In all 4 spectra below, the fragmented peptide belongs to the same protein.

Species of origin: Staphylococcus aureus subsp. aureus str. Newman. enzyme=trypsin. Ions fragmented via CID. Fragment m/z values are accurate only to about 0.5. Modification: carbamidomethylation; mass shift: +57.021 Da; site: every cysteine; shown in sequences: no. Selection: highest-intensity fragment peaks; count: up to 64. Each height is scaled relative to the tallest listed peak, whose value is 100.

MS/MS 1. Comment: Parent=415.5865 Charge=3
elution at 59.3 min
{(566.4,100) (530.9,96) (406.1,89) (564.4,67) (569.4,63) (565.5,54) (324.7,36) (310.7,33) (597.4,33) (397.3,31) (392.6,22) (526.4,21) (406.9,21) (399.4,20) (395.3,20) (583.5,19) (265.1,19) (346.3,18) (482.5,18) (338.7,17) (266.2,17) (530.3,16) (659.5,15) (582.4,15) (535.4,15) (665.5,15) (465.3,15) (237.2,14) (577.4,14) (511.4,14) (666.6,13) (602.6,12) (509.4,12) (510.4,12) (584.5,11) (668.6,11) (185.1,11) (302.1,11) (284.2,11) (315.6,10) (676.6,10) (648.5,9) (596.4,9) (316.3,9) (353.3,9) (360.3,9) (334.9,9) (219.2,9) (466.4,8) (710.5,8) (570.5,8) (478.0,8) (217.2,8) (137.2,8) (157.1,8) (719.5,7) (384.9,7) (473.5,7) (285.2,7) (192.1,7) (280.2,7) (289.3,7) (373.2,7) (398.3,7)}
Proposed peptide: LADK(+8)VIALEEK(+8) (0.99)
Interpreted peaks: 566.4 y10++, 530.9 y9++, 324.7 b6++, 597.4 y5, 526.4 y4, 395.3 y3-H2O, 535.4 b5, 185.1 b2, 284.2 y2, 648.5 b6, 360.3 b7++, 710.5 y6, 137.2 y1-H2O, 157.1 a2, 719.5 b7, 473.5 y8++

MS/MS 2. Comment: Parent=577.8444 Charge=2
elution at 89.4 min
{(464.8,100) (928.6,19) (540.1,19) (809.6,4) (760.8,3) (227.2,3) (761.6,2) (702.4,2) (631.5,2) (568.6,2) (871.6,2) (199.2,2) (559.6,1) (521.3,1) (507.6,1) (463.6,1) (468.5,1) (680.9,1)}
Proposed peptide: ILPEAYALVR(+10) (0.99)
Interpreted peaks: 464.8 y8++, 928.6 y8, 227.2 b2, 871.6 b8

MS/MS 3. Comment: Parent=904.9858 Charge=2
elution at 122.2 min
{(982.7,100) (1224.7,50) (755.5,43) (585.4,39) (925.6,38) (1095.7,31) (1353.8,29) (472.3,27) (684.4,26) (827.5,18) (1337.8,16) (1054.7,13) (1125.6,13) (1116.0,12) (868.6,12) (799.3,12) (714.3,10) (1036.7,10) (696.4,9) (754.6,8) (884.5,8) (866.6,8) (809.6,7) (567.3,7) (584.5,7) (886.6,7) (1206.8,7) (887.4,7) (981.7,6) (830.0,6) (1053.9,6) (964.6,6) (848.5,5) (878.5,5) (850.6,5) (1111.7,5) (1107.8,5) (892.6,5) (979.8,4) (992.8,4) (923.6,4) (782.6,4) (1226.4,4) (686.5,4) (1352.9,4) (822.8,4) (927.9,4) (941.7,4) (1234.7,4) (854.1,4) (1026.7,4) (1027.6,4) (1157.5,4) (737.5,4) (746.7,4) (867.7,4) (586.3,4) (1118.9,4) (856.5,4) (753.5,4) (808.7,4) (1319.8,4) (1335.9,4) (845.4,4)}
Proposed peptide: LGEGVEELGGLAVIGTER(+10) (0.99)
Interpreted peaks: 982.7 y10, 1224.7 y12 or b13, 755.5 y7, 585.4 y5 or b6, 925.6 y9, 1095.7 y11, 1353.8 y13, 472.3 y4, 684.4 y6, 827.5 b8, 1337.8 b14, 1054.7 b11, 1125.6 b12, 868.6 y8, 714.3 b7, 696.4 b7-H2O, 884.5 b9, 866.6 b9-H2O, 809.6 b8-H2O, 964.6 y10-H2O, 848.5 y17++, 850.6 y8-H2O, 923.6 b10-H2O, 686.5 a7, 737.5 y7-H2O, 867.7 b9-H2O isotope, 856.5 a9, 1319.8 b14-H2O, 1335.9 y13-H2O

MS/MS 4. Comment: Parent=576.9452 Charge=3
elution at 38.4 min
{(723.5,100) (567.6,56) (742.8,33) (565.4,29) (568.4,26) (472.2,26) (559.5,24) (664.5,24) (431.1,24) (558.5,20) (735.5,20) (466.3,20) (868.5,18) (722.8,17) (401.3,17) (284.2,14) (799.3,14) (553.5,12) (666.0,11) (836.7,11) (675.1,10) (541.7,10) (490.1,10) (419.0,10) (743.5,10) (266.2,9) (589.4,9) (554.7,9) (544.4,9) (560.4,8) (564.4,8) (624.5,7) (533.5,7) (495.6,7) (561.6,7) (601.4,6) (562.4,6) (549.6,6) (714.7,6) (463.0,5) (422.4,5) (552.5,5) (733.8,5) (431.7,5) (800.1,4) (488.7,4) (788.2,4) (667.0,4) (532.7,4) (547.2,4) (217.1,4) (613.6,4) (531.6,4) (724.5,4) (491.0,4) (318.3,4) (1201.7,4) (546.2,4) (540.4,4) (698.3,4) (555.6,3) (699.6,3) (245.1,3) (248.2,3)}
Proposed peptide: MLK(+8)QDEDYK(+8)YDEK(+8) (0.99)
Interpreted peaks: 723.5 b11++, 742.8 y11++, 431.1 y6++, 868.5 b7, 284.2 y2, 799.3 y12++, 553.5 y8++, 666.0 b10++ or y10-H2O++, 675.1 y10++, 266.2 y2-H2O, 544.4 y8-H2O++ or y4-H2O, 624.5 b5, 488.7 y7++, 217.1 a2, 698.3 y5, 245.1 b2

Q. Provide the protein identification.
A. Protein translocase subunit SecA 1 (secA1, A6QF62).

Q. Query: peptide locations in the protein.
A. LADKVIALEEK (21-31), ILPEAYALVR (67-76), MLKQDEDYKYDEK (249-261), LGEGVEELGGLAVIGTER (501-518).

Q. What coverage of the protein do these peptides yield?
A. The peptides cover 52 of the 843 residues, i.e. 6%.